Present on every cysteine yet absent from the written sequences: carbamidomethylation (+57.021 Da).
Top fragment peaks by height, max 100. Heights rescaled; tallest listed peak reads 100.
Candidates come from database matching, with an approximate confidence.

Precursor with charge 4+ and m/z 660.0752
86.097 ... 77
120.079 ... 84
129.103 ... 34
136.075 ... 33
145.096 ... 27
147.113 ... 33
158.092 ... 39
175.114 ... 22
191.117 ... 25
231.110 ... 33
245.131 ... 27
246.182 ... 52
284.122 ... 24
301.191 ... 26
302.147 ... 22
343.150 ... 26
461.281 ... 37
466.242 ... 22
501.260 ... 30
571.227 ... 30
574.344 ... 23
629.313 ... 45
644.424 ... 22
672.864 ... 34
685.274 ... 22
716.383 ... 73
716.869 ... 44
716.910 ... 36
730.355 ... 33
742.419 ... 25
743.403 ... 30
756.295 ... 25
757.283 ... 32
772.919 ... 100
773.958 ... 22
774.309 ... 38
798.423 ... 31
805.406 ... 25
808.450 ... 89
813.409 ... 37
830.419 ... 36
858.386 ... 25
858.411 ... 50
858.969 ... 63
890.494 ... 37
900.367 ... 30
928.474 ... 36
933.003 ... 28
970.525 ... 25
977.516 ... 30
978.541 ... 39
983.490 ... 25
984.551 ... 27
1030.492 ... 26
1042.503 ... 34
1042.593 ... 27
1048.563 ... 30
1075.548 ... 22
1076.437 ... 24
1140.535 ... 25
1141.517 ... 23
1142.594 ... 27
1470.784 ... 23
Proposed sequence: NADNNSSAFTALSEERDQLLSQVK
Confidence: 90%
Matched intensity: 38%
Backbone bonds with an ion: 9 of 23
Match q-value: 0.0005
From protein: Golgin subfamily B member 1 (GOLGB1, Q14789)
Location: 731-754
Species: Homo sapiens
Measured neutral mass: 2636.272 Da
Order not shown by the fragments: N1-A8, E14-L20, S21-Q22
Labelled peaks: Imm-L/I = 86.097, Imm-F = 120.079, y1-H2O = 129.103, y1 = 147.113, a2 = 158.092, y2 = 246.182, y4 = 461.281, y11^2+ = 672.864, y12^2+ = 716.383, b8-H2O = 756.295, b8-NH3 = 757.283, y13^2+ = 772.919, b8 = 774.309, y14^2+ = 808.450, y15^2+ = 858.969, b11-NH3 = 1076.437

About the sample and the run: Source species: Homo sapiens. Recorded for this sample: material: induced pluripotent stem cells; strain: 32R1-P32. Digestion protease: trypsin. Measured on TripleTOF 5600.